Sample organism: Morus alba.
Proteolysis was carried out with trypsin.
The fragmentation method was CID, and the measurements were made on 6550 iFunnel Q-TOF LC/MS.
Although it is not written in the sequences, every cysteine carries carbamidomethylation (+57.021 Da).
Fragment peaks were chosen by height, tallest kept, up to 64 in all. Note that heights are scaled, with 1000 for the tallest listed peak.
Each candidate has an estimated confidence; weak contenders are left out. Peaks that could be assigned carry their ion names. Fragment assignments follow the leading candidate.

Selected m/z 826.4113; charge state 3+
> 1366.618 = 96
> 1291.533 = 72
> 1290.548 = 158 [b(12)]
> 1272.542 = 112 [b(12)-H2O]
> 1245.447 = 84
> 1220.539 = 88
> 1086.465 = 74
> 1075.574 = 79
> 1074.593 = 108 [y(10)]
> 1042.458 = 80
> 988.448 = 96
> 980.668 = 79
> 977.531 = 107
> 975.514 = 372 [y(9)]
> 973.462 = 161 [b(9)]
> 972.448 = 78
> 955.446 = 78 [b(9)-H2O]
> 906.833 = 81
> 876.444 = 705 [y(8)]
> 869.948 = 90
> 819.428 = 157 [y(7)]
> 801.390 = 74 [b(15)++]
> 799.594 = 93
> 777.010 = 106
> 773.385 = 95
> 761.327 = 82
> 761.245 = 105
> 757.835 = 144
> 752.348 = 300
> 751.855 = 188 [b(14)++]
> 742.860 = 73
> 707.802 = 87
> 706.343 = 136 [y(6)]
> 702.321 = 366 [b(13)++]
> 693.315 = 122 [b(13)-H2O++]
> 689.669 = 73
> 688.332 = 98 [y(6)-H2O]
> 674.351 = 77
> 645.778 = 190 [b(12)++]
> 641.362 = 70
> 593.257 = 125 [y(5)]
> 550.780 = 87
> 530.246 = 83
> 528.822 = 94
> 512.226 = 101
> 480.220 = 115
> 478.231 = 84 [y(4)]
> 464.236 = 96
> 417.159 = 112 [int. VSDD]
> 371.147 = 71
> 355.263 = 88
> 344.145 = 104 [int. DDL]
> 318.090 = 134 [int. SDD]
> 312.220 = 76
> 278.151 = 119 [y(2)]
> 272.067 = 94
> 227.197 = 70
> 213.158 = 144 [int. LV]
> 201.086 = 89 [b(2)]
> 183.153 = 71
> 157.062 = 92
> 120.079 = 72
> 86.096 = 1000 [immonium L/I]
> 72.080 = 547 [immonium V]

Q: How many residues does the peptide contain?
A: The peptide has 23 residues.

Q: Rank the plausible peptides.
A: EAMDKGELVSDDLVVGIIDEAMK (0.99)

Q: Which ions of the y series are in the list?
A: y2, y4, y5, y6, y7, y8, y9 and y10.

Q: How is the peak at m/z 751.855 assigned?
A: Identity of m/z 751.855: b(14)++ - the first 14 residues (EAMDKGELVSDDLV), charge 2+.

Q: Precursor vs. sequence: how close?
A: The calculated m/z is 826.4098, so the error is +1.8 ppm.

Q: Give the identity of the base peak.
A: The peak at m/z 86.096 is immonium L/I: the immonium ion of leucine or isoleucine.